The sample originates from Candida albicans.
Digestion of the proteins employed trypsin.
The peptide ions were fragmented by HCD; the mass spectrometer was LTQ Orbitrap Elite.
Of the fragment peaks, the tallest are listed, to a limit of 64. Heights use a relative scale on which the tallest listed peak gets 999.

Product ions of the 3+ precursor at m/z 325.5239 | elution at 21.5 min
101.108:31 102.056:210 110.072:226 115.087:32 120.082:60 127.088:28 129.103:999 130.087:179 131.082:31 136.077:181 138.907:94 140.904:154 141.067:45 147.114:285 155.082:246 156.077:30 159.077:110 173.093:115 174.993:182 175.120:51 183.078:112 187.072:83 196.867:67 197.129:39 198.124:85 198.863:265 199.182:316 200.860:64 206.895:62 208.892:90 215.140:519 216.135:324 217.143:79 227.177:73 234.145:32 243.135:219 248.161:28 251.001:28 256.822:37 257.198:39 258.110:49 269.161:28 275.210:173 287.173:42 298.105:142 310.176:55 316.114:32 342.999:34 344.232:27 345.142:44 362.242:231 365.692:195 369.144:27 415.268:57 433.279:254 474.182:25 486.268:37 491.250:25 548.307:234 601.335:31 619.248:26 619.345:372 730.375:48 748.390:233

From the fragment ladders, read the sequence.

With a charge of 3+, the precursor at m/z 325.5239 amounts to 973.550 Da as a neutral molecule.

y ladder as read from the C-terminus, with water plus a proton (19.018) as the base:
y1 147.114: +128.096 = K
y2 275.210: +128.096 = K
y3 362.242: +87.032 = S
y4 433.279: +71.037 = A
y5 548.307: +115.028 = D
y6 619.345: +71.038 = A
y7 748.390: +129.045 = E
Difference between MH+ and the last y ion: 226.17 = a mass that would fit L/I + L/I

These singly charged ions give only part of the sequence: [226.17]EADASKK.

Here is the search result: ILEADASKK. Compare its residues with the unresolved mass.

226.17: IL, 226.168 by calculation
Its calculated mass is 973.544 Da, and the precursor gives 973.550.

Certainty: 99%
Peaks accounted for: immonium K at 101.11, immonium E at 102.06, y1-H2O at 129.10, y1-NH3 at 130.09, y1 at 147.11, a2 at 199.18, y4(2+) at 217.14, b2 at 227.18, y2-H2O at 257.20, internal-ADA at 258.11, internal-ASK-H2O at 269.16, y2 at 275.21, internal-ASK at 287.17, internal-EAD-H2O at 298.11, y6(2+) at 310.18, internal-EAD at 316.11, y3-H2O at 344.23, internal-ADAS at 345.14, y3 at 362.24, y7-H2O(2+) at 365.69, y4-H2O at 415.27, y4 at 433.28, y5 at 548.31, y6-H2O at 601.34, y6 at 619.35, y7-H2O at 730.38, y7 at 748.39